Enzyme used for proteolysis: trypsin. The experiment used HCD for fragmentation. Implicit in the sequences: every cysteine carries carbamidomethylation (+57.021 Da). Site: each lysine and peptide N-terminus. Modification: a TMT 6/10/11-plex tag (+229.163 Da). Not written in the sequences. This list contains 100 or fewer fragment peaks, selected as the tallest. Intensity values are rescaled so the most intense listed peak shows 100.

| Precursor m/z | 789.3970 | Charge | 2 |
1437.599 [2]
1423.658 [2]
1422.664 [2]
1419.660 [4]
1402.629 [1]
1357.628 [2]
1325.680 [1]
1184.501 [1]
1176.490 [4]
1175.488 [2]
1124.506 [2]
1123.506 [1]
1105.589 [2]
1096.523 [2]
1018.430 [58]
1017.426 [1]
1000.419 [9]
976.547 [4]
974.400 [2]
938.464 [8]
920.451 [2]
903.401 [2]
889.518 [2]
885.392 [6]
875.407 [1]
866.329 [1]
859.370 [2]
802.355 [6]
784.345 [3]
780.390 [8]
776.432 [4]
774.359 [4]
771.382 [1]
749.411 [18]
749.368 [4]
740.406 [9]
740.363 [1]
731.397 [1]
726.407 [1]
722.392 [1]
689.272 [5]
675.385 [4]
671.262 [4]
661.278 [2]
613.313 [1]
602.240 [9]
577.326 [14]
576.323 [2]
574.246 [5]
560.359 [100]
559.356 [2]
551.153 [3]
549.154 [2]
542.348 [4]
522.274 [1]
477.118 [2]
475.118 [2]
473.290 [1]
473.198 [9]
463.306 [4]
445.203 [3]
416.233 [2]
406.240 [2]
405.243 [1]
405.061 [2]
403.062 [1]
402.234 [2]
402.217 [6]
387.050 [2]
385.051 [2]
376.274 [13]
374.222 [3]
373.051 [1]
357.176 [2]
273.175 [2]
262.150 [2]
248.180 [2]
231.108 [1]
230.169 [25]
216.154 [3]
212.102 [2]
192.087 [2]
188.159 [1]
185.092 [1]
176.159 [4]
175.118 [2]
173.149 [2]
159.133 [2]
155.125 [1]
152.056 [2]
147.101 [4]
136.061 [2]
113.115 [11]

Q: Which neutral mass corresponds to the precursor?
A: Multiplying (m/z − 1.00728) by 2 gives a neutral mass of 1576.779 Da.

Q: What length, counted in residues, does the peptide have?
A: 9 residues long.

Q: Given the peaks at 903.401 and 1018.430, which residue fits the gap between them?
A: Taking the difference yields 115.029, in agreement with aspartate (D), residue mass 115.027.

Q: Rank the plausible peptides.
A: Y(+79.97)ESLTDPSK
Estimated probability: 99%

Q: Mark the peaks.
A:
internal PS	185.092
cleaved tag	230.169
y1	376.274
a1	445.203
y2	463.306
b1	473.198
y3-H2O	542.348
y3	560.359
a2	574.246
b2	602.240
a3	661.278
b3-H2O	671.262
y4	675.385
b3	689.272
parent-H3PO4++	740.406
a4	774.359
y5	776.432
parent-H2O++	780.390
b4-H2O	784.345
b4	802.355
a5	875.407
b5-H2O	885.392
y6	889.518
b5	903.401
y7	976.547
b6-H2O	1000.419
b6	1018.430
y8	1105.589
b8-H2O	1184.501

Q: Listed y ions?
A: y1, y2, y3, y4, y5, y6, y7 and y8.

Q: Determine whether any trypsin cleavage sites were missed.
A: No missed cleavages.

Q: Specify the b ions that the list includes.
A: b1, b2, b3, b4, b5 and b6.